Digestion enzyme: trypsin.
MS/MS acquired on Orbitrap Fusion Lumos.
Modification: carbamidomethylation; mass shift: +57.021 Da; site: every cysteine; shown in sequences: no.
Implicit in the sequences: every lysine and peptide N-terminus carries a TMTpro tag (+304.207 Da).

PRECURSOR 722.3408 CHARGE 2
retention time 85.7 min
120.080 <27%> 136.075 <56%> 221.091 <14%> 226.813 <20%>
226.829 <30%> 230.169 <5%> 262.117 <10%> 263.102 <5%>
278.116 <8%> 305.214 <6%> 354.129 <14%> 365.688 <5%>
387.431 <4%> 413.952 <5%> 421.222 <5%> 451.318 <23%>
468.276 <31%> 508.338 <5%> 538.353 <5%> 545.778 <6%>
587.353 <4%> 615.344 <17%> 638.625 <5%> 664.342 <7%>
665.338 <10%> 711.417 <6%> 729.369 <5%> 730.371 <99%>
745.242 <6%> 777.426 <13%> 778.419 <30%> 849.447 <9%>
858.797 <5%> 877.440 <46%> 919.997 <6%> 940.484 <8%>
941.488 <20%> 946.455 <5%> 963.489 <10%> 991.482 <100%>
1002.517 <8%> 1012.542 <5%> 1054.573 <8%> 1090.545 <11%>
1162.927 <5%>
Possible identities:
#1 YFDFNVYGD	0.99
PTMs: only the fixed ones
Formula: C63[13C]7H91N11[15N]2O20
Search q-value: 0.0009
What each peak is: y3 (354.129), b1 (468.276), b2 (615.344), b3 (730.371), b4 (877.440), b5 (991.482), b6 (1090.545), a2 (587.353), a4 (849.447), a5 (963.489), internal-YG (221.091), internal-FN (262.117), internal-FD (263.102), imm F (120.080), imm Y (136.075), intact tag (305.214)
Probably co-isolated: GDSTIYLLMQ, charge 2, m/z 722.89; its peaks: y2 (278.116), b4 (665.338), b5 (778.419), b6 (941.488), b7 (1054.573)